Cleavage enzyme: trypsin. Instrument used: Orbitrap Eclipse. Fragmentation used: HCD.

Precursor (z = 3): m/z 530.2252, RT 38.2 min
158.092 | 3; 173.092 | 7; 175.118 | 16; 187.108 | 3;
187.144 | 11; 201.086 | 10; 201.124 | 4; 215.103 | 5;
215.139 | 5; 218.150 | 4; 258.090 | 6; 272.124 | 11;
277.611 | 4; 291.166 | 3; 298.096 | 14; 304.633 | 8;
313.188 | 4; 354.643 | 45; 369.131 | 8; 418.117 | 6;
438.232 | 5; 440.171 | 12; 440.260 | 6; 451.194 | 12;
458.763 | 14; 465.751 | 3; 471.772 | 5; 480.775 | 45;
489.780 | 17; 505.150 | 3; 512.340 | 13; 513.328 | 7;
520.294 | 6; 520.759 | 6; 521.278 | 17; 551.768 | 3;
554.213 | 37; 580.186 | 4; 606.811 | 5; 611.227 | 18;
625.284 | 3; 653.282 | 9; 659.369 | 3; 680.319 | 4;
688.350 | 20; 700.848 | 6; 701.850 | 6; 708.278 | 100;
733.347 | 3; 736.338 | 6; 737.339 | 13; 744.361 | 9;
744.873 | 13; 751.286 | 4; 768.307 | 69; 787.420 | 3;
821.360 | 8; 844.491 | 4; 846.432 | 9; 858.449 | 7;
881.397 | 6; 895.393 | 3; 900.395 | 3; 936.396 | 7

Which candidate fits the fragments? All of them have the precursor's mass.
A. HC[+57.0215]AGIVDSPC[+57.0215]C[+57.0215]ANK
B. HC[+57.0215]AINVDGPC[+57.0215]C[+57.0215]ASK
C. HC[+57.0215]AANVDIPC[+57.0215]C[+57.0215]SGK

(C)
The b and y ion matches total 2 for A, 2 for B and 15 for C.

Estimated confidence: very strong, 99%
Fragment assignments:
y2-NH3: 187.108
VD internal: 215.103
PC[+57.0215] internal: 258.090
b5++: 277.611
y3: 291.166
b2: 298.096
y6++: 354.643
b3: 369.131
b4: 440.171
y4: 451.194
PC[+57.0215]C[+57.0215]S internal: 505.150
b5: 554.213
y5: 611.227
a6: 625.284
b6: 653.282
y6: 708.278
b7-NH3: 751.286
b7: 768.307
y7: 821.360
b8: 881.397
y8: 936.396